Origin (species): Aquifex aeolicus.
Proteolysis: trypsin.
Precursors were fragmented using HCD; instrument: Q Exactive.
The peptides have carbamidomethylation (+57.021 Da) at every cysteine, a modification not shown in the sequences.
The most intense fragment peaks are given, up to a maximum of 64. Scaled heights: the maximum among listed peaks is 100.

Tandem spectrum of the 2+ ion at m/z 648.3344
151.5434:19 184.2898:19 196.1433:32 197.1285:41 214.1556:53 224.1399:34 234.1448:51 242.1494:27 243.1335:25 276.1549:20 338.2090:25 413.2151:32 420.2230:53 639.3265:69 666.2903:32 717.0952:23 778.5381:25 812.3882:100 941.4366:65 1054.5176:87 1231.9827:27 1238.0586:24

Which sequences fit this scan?
QLLEGENVHEK
Match confidence: near certain

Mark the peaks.
214.16 [a2+]; 224.14 [b2-H2O+]; 242.15 [b2+]; 243.13 [internal LE]; 276.15 [y2+]; 338.21 [b3-NH3+]; 413.22 [y3+]; 639.33 [prec-H2O++]; 812.39 [y7+]; 941.44 [y8+]; 1054.52 [y9+]

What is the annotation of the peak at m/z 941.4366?
You are looking at y8+ at m/z 941.4366, which corresponds to the last 8 residues (EGENVHEK), charge 1+.

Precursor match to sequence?
Using the theoretical m/z of 648.3331, one obtains an error of +1.9 ppm.